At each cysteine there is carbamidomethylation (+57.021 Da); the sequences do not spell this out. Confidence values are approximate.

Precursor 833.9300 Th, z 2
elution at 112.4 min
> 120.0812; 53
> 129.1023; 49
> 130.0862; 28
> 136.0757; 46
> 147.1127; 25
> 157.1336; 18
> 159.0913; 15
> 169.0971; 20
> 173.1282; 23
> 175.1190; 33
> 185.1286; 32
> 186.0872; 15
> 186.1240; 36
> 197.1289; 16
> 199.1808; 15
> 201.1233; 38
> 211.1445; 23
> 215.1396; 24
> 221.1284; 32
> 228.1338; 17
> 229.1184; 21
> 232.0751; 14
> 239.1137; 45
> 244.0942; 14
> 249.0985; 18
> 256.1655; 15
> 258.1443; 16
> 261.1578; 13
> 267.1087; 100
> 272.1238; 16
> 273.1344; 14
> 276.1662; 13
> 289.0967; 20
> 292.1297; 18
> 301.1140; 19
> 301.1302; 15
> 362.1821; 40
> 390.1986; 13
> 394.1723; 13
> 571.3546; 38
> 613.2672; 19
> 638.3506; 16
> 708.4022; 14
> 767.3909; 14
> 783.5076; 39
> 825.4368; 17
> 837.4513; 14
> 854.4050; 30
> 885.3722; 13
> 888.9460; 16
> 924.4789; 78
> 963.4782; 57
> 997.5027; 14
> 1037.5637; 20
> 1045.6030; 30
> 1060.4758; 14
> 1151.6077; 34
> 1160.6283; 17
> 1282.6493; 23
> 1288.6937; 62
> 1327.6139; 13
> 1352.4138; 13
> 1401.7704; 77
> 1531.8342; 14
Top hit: IAAEMNLSETAFITR (prob. 0.99)
Chemical formula: C72H119N19O24S
Monoisotopic mass: 1665.8396 Da
Mass error: +3.5 ppm
Backbone bonds with an ion: 10 of 14
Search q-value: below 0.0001
Measured neutral mass: 1665.845 Da
Stretches of unproven order: I1-A2, T10-I13
Peaks accounted for: 120.0812 [immonium F]; 157.1336 [a2]; 175.1190 [y1]; 185.1286 [b2]; 256.1655 [b3]; 272.1238 [internal AAE]; 276.1662 [y2]; 613.2672 [b6-NH3]; 708.4022 [y6]; 837.4513 [y7]; 924.4789 [y8]; 1037.5637 [y9]; 1151.6077 [y10]; 1282.6493 [y11]

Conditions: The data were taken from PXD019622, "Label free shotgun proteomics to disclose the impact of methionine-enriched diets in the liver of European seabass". Taxonomy: Dicentrarchus labrax. Experimental condition: material: liver; time: 85 days of feeding. The digestion used trypsin. Tandem mass spectra were obtained on Q Exactive.